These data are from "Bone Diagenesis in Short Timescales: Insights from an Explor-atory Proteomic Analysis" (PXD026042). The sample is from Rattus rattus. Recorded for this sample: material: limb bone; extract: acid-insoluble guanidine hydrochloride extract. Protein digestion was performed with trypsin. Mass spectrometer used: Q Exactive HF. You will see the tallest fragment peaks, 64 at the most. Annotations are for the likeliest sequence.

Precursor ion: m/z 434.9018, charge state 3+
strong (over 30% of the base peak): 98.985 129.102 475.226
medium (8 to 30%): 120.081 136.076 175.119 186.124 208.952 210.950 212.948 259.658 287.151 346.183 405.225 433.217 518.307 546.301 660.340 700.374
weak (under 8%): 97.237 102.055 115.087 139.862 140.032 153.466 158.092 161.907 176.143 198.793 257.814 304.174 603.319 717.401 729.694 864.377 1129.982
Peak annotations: 102.055 -> Imm-E, 120.081 -> Imm-F, 158.092 -> y1-NH3, 175.119 -> y1, 186.124 -> internal-GK, 287.151 -> b2-NH3, 304.174 -> b2, 346.183 -> y3, 405.225 -> a3, 433.217 -> b3, 475.226 -> y4, 518.307 -> a4, 546.301 -> b4, 603.319 -> y5, 660.340 -> y6, 700.374 -> b6
Leading candidate: FRELPGKEGNR
Posterior probability: 99%
PTMs: none | Backbone bonds with an ion: 8 of 10 | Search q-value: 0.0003 | Protein: Matrix extracellular phosphoglycoprotein (Mepe, Q9ES02) | Stretches of unproven order: F1-R2, G9-N10